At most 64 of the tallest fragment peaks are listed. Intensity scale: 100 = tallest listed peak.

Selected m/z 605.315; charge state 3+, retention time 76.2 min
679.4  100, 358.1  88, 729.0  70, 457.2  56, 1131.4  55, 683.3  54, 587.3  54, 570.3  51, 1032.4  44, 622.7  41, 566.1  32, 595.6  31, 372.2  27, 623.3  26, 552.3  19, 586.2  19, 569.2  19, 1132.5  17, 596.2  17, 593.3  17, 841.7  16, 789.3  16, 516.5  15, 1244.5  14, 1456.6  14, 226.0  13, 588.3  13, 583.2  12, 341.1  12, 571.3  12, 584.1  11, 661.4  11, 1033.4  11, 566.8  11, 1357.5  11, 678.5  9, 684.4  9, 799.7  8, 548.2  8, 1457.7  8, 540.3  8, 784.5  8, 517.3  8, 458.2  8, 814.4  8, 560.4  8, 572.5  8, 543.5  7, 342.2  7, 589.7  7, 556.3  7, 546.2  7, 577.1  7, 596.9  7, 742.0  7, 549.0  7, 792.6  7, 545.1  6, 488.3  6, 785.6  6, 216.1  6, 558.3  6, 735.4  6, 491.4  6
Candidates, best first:
* VFDGELQEGGVLIVPQN (confident)
Mods: none
Calculated mass: 1812.9258 Da
Intensity explained: 64%
Bonds covered: 9 of 16
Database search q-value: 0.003
Precursor neutral mass: 1812.923 Da
Peptide ends: one end was not made by the enzyme
Explained peaks:
| m/z | ion |
|---|---|
| 341.1 | y3-NH3+ |
| 358.1 | y3+ |
| 457.2 | y4+ |
| 458.2 | y4+ iso1 |
| 488.3 | b9++ |
| 516.5 | b10++ |
| 548.2 | b5+ |
| 552.3 | y5-H2O+ |
| 566.1 | b11++ |
| 570.3 | y5+ |
| 571.3 | y5+ iso1 |
| 622.7 | b12++ |
| 679.4 | b13++ |
| 683.3 | y6+ |
| 684.4 | y6+ iso1 |
| 729.0 | b14++ |
| 789.3 | b7+ |
| 841.7 | b16++ |
| 1032.4 | b10+ |
| 1033.4 | b10+ iso1 |
| 1131.4 | b11+ |
| 1132.5 | b11+ iso1 |
| 1244.5 | b12+ |
| 1357.5 | b13+ |
| 1456.6 | b14+ |
| 1457.7 | b14+ iso1 |

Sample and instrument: Protein cleavage by trypsin. Instrument = LTQ Orbitrap Velos; fragmentation = CID. MS2 resolution: low (0.5 m/z tolerance).